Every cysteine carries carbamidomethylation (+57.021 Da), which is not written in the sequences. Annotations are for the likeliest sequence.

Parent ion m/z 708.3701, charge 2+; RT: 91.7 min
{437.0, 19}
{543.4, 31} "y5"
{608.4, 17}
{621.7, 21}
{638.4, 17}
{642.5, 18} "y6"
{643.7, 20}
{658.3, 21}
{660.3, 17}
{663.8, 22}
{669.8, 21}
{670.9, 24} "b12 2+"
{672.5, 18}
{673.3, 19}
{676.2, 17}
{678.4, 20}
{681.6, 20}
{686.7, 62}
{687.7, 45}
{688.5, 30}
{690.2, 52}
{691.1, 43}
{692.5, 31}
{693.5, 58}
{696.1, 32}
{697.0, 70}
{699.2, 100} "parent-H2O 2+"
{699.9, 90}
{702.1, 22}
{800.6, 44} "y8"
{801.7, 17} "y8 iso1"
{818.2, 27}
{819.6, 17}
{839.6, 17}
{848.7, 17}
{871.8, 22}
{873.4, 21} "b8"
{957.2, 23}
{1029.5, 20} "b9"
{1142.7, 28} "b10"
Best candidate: NCIDITGVRLPTG (99%)
PTMs: only the fixed ones
Molecular formula: C59H102N18O20S
Calculated monoisotopic mass: 1414.7238 Da
Error: +1.3 ppm
From protein: Vesicular integral-membrane protein VIP36 (LMAN2, Q12907)
Residues: 238-250
Precursor neutral mass: 1414.726 Da
Specificity: one end was not made by the enzyme

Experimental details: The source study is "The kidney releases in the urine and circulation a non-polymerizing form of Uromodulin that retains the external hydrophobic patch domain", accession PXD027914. Sample from Homo sapiens. The sample: method: Orbitrap Fusion Lumos, trypsin digest, CID. The sample was digested using trypsin. Ions fragmented via CID. Fragments were measured at unit resolution, so match them within 0.5 m/z.